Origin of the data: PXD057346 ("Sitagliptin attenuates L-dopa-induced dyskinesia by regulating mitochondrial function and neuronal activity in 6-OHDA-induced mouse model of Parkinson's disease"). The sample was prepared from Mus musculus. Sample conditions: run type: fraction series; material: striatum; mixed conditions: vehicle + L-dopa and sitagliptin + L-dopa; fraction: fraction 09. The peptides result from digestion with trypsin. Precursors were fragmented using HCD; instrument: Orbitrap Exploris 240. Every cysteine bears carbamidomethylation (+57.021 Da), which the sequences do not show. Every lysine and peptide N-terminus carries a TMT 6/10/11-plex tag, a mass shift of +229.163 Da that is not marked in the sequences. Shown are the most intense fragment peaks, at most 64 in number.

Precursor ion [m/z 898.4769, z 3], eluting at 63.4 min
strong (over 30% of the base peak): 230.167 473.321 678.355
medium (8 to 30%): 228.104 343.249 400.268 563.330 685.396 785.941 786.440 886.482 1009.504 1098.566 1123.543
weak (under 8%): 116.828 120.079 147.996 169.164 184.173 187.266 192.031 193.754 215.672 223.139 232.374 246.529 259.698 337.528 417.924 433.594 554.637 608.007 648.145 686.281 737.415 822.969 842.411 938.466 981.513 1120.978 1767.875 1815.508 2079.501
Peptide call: LGYDPYANPPNYGKPDPK
Conf.: 99%
Close rivals: none
Elemental formula: C117[13C]12H192N25[15N]3O34
Calculated mass: 2692.4469 Da
Intensity explained: 62%
Cleavages seen: 10 of 17
Protein: Protein-tyrosine sulfotransferase 1 (Tpst1, O70281)
Location: 324-341
Measured neutral mass: 2692.409 Da
Stretches of unproven order: P5-Y6, P10-K14, P15-D16, P17-K18
Labelled peaks: whole tag 230.167, b1 343.249, b2 400.268, y2 473.321, b3 563.330, b4 678.355, y4 685.396, y9 2+ 737.415, y10 2+ 785.941, y10 2+ iso1 786.440, PPNYGK internal 886.482, b6 938.466, a7 981.513, b7 1009.504, b8 1123.543